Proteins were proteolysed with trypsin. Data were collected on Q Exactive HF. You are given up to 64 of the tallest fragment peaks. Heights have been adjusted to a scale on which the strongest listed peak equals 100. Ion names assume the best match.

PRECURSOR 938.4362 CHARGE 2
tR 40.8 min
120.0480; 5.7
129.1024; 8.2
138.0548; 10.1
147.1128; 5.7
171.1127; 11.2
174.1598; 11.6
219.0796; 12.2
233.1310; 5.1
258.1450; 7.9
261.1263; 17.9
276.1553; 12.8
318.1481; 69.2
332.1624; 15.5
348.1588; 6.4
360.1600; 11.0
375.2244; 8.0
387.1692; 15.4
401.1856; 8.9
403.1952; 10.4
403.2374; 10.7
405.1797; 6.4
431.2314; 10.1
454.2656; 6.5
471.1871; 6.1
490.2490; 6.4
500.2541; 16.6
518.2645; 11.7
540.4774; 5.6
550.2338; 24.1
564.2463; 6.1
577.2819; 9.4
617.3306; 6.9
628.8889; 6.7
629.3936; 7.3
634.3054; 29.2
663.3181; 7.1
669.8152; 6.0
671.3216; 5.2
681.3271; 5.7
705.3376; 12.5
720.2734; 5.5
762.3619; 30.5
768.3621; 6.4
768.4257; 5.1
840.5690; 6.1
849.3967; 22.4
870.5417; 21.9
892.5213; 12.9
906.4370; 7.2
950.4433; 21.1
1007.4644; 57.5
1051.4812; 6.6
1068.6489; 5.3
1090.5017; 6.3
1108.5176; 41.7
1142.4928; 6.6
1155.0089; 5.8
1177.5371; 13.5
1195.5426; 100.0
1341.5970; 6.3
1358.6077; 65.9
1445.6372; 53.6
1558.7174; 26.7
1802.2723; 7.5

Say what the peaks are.
y1-H2O (129.1024), y1 (147.1128), b2 (171.1127), int(AM[+15.9949]) (219.0796), int(M[+15.9949]L-CO) (233.1310), y2-H2O (258.1450), int(M[+15.9949]L) (261.1263), y2 (276.1553), b3 (318.1481), int(AM[+15.9949]L) (332.1624), int(M[+15.9949]LS) (348.1588), y3 (375.2244), a4 (403.2374), b4 (431.2314), b5-CH4SO (454.2656), y4 (490.2490), b5-H2O (500.2541), b5 (518.2645), y5 (577.2819), b6-CH4SO (617.3306), y6 (634.3054), b6-H2O (663.3181), b6 (681.3271), y7 (705.3376), y8 (762.3619), b7 (768.3621), y9 (849.3967), p-CH4SO^2 (906.4370), y10 (950.4433), y11 (1007.4644), y12-H2O (1090.5017), y12 (1108.5176), y13-H2O (1177.5371), y13 (1195.5426), y14 (1358.6077), y15 (1445.6372), y16 (1558.7174)

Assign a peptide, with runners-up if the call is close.
VAM[+15.9949]LSYSTGTSGAGSDVEK, probability 99%